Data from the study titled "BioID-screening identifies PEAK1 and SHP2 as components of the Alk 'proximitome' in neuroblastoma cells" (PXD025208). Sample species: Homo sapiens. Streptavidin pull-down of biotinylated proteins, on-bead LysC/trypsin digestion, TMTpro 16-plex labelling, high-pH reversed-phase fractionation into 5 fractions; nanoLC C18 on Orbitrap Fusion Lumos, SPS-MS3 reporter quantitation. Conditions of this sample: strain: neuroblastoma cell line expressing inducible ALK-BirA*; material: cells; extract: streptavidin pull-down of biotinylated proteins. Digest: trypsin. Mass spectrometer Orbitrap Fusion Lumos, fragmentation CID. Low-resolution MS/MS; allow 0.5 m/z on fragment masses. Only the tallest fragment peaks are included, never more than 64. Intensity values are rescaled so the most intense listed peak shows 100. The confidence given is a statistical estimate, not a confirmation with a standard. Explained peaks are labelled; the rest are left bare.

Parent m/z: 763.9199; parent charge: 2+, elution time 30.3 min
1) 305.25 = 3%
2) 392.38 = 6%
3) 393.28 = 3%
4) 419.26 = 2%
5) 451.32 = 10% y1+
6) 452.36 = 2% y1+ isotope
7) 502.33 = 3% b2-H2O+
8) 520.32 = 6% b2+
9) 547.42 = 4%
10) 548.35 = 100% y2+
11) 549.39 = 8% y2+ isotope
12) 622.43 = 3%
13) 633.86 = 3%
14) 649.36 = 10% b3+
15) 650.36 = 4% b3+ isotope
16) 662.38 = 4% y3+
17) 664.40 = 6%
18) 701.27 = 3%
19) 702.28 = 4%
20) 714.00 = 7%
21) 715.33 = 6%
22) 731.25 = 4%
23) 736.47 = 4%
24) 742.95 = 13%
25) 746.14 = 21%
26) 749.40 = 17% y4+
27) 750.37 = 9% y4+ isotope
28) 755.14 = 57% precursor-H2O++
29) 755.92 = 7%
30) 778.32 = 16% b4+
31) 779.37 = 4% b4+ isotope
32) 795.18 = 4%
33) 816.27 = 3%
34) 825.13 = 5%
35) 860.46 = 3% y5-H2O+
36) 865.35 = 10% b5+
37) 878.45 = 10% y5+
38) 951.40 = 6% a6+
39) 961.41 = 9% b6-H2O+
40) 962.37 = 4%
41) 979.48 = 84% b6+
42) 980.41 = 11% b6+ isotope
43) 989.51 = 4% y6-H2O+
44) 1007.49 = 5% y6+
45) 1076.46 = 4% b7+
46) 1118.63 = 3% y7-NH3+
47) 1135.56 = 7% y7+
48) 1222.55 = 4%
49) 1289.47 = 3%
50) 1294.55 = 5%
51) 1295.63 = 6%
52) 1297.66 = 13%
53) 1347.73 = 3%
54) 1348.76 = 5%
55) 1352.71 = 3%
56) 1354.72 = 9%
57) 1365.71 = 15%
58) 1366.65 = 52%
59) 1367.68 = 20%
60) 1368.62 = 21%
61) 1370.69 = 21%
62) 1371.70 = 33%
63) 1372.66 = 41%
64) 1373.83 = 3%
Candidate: [TMTpro]-SQEESNPK[TMTpro]
Conf.: 0.99
Modified residues: a TMTpro tag on the N-terminus and a TMTpro tag on K8
Elemental formula: C52[13C]14H109N13[15N]4O23
Mass error: +1.3 ppm
Bonds covered: 7 of 7
From protein: Tetratricopeptide repeat protein 28 (TTC28, Q96AY4)
Residues: 2149-2156
Protein's organism: Homo sapiens